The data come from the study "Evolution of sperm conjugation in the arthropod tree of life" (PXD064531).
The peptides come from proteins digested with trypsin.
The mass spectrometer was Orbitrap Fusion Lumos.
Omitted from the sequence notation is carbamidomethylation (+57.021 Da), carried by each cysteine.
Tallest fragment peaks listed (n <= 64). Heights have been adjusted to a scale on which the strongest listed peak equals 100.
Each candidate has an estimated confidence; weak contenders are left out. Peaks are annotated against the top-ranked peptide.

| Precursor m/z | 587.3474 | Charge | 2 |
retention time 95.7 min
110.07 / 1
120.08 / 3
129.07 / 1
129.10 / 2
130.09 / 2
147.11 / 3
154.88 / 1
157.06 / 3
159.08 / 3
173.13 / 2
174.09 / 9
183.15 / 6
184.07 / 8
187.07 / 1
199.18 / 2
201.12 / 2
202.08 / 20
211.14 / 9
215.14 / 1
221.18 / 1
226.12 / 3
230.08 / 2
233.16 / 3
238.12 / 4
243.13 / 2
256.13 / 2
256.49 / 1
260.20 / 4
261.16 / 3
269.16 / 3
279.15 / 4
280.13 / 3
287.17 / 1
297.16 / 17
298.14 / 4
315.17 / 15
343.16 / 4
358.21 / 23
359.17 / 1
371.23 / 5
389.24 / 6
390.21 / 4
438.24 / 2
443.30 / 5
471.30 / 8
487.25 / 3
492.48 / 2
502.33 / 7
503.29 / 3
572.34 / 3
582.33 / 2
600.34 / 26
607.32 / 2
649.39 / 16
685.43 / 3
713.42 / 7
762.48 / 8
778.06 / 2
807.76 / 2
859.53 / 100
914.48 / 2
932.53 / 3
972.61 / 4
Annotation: 147.11 = y1 +K, 260.20 = y2 +L, 389.24 = y3 +E, 502.33 = y4 +I, 649.39 = y5 +F, 762.48 = y6 +L, 859.53 = y7 +P, 972.61 = y8 +I, 202.08 = b2 +NS, 315.17 = b3 +I, 914.48 = b8, 129.10 = y1-H2O, 130.09 = y1-NH3, 371.23 = y3-H2O, 184.07 = b2-H2O, 297.16 = b3-H2O, 298.14 = b3-NH3, 174.09 = a2, 287.17 = a3, 173.13 = int. SI-CO, 183.15 = int. IP-CO, 201.12 = int. SI, 211.14 = int. IP, 215.14 = int. IE-CO, 233.16 = int. LF-CO, 243.13 = int. IE, 261.16 = int. LF, 358.21 = int. PLF, 390.21 = int. FIE, 471.30 = int. IPLF, 503.29 = int. LFIE, 600.34 = int. PLFIE, 713.42 = int. PLFIEL, 120.08 = imm. F
Interpretation: NSIPLFIELK
Conf.: high, 99%
Calculated mass: 1172.6805 Da
Bonds covered: 8 of 9
Protein match: Dynein heavy chain linker domain-containing protein (g.48488, A0A1B6FHD2)
Neutral mass: 1172.680 Da
Order not shown by the fragments: N1-S2